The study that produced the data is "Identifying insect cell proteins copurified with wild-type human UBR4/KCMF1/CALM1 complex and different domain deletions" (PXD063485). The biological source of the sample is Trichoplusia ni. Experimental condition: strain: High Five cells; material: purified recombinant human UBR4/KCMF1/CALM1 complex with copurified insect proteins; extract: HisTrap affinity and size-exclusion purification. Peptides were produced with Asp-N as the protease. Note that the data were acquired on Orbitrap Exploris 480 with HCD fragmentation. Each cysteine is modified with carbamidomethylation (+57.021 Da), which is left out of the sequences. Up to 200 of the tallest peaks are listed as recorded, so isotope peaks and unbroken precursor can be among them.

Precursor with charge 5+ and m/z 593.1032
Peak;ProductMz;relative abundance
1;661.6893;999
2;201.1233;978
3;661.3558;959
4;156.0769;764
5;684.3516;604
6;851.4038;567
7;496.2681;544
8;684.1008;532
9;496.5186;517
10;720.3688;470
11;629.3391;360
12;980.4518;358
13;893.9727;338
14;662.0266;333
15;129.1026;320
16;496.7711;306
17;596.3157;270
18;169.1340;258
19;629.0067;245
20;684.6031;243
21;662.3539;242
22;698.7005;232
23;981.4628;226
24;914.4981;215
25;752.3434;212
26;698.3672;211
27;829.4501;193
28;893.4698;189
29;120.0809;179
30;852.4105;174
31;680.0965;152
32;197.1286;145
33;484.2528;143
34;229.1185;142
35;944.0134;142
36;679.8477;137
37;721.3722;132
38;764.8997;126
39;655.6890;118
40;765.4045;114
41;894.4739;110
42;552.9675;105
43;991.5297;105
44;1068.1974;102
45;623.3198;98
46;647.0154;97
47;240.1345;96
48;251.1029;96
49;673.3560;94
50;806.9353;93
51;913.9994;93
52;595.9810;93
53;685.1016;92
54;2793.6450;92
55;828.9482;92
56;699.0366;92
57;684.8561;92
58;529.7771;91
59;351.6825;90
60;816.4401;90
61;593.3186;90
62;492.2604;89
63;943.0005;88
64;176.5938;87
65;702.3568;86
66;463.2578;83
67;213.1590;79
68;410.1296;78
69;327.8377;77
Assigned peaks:
- y1 +H, 156.0769
- y4 +SQI, 484.2528
- y13²⁺, 764.8997
- y14²⁺ +K, 828.9482
- y14³⁺, 552.9675
- y15²⁺ +E, 893.4698
- y15³⁺, 595.9810
- y16²⁺ +V, 943.0005
- y16³⁺, 629.0067
- y17²⁺ +P, 991.5297
- y17³⁺, 661.3558
- b2 +DL, 229.1185
- b6, 720.3688
- b7 +M, 851.4038
- b8 +E, 980.4518
- b6-H2O, 702.3568
- b6-H2O²⁺, 351.6825
- a2, 201.1233
- internal PV-CO, 169.1340
- internal PV, 197.1286
- internal FRST, 492.2604
- immonium F, 120.0809
- y16³⁺ iso1, 629.3391
- y17³⁺ iso1, 661.6893
- y17³⁺ iso2, 662.0266
- b6 iso1, 721.3722
- y13²⁺ iso1, 765.4045
- b7 iso1, 852.4105
- y15²⁺ iso1, 893.9727
- y15²⁺ iso2, 894.4739
- b8 iso1, 981.4628
Ranking:
1. DLFRSTMEPVEKSLRDAKMDKSQIH | 90%
Modified residues: none; Formula: C126H209N37O41S2; Theoretical neutral mass: 2960.4848 Da; Error: -1.8 ppm; Intensity explained: 56%; Order taken from the database: D1-L2, F3-T6, S13-K21, S22-I24